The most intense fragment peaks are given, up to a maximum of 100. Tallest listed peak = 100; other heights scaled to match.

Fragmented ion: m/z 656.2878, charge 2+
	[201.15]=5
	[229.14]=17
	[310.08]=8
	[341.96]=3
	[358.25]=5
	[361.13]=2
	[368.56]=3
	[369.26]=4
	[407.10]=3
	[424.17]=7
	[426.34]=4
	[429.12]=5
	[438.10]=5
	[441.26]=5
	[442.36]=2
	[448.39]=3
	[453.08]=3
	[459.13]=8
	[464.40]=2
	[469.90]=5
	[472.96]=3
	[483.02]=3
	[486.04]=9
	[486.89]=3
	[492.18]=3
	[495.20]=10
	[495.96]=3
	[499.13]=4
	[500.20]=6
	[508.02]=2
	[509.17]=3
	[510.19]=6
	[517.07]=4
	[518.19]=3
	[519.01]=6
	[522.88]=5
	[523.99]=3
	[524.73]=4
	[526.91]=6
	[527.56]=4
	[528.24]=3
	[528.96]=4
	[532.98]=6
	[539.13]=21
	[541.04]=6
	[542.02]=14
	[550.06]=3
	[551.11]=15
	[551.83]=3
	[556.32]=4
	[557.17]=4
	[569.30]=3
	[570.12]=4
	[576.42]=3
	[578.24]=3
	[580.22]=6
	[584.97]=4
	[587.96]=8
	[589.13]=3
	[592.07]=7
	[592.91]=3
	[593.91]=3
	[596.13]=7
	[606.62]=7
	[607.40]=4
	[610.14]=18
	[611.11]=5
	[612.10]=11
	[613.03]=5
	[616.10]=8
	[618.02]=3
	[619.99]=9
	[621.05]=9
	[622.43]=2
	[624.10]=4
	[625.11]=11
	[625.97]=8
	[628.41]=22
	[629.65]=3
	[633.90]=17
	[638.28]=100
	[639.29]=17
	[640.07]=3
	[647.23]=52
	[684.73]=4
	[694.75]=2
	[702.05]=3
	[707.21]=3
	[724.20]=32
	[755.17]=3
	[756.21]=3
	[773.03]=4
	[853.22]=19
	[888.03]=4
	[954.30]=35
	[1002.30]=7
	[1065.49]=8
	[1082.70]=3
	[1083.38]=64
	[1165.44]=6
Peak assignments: b2 229.14 | y2 310.08 | y3-NH3 407.10 | y3 424.17 | b4 459.13 | y4 539.13 | y9++ 542.02 | b5-H2O 570.12 | y5 610.14 | y5 isotope 611.11 | precursor-H2O++ 647.23 | y6-NH3 707.21 | y6 724.20 | b7-H2O 755.17 | y7 853.22 | y8 954.30 | b9 1002.30 | y9 1083.38 | b10 1165.44
Plausible peptides: {"VEETENADNYK": "very high, 99%"}
Calculated mass: 1310.5626 Da; Precursor error: -1.2 ppm; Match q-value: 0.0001; Order not fixed by the main ion series: V1-E2

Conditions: Cleaved with trypsin. Precursors were fragmented using CID; instrument: Orbitrap Fusion Lumos. Fragment tolerance: 0.5 m/z.